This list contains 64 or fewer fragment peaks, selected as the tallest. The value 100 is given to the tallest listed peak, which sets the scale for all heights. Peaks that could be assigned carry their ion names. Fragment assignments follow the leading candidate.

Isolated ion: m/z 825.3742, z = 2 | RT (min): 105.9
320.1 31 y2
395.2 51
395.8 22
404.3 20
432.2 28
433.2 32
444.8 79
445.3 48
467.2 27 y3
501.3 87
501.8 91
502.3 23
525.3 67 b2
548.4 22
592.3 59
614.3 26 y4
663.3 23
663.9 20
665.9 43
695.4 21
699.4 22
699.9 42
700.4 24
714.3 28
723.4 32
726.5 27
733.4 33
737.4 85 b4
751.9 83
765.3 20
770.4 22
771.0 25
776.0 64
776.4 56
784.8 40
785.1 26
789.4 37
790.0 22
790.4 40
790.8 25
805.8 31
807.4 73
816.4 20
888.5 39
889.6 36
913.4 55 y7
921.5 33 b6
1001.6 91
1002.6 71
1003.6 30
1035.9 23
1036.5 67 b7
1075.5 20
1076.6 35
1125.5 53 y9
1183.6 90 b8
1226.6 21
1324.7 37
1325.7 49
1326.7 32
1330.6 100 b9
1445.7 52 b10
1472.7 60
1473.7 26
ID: (+304.21)-GYPDPSDFFDW
Match confidence: 99%
Calculated monoisotopic mass: 1648.7370 Da | Precursor error: -1.9 ppm | Matched intensity: 25% | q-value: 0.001 | Observed mass: 1648.734 Da | Order taken from the database: G1-Y2, P3-D4, P5-S6

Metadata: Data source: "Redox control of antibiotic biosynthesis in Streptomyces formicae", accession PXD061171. The sample analysed here came from Streptomyces formicae. Sample details: material: whole-cell biomass; medium: SFM agar; time: 5 days growth. Peptides were produced with trypsin as the protease. Acquisition details: instrument Orbitrap Eclipse, fragmentation CID. The fragment scans are low resolution (about ±0.5 m/z).